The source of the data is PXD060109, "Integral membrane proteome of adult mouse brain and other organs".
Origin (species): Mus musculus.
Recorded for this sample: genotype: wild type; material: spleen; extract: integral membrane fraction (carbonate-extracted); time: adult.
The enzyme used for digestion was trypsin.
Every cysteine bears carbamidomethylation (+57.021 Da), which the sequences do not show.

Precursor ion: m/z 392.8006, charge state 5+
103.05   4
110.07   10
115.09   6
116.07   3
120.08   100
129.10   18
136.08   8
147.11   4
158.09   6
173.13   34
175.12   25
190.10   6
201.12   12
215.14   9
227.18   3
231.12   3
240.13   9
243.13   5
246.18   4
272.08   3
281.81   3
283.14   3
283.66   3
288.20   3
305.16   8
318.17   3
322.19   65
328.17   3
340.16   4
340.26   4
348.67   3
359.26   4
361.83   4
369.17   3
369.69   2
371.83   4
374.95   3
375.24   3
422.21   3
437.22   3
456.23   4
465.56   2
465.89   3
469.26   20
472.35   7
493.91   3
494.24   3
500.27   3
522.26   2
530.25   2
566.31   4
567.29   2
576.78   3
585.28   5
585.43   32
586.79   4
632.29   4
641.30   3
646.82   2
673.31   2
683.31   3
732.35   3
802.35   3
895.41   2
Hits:
  LEKEYFDKHFGPFFR | 0.90
Theoretical neutral mass: 1958.9679 Da | Explained intensity: 52% | Backbone bonds with an ion: 6 of 14 | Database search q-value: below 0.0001 | Species: Mus musculus
Fragment annotation:
110.07 imm. H
120.08 imm. F
136.08 imm. Y
158.09 y1-NH3
175.12 y1
215.14 a2
243.13 b2
283.66 y4++
305.16 y2-NH3
322.19 y2
465.56 b11+++
465.89 b11+++ isotope
469.26 y3
500.27 b4
566.31 y4
586.79 b9-H2O++